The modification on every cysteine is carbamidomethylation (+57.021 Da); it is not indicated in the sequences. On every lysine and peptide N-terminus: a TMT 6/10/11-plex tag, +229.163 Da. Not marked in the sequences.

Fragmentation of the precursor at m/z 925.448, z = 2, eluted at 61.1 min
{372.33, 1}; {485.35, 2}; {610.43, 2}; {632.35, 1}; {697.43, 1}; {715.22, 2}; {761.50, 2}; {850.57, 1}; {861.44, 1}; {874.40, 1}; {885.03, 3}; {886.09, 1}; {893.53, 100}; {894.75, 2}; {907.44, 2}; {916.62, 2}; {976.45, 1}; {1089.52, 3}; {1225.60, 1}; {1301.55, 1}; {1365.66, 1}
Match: AALM(+15.99)ESQGQQQEER
P(correct): 0.90
Runners-up: none
PTMs: oxidation on M4 | Elemental formula: C71[13C]4H125N22[15N]O29S | Calculated monoisotopic mass: 1848.8839 Da | Intensity explained: 5%
Peak labels:
m/z 1089.52: y_9
m/z 485.35: b_3
m/z 632.35: b_4

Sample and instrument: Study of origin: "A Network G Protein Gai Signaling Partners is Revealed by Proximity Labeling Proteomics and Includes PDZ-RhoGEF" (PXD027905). The sample derives from Homo sapiens. The peptides result from digestion with trypsin. Acquired on Orbitrap Fusion with CID. Fragment masses are of low resolution, good to about 0.5 m/z.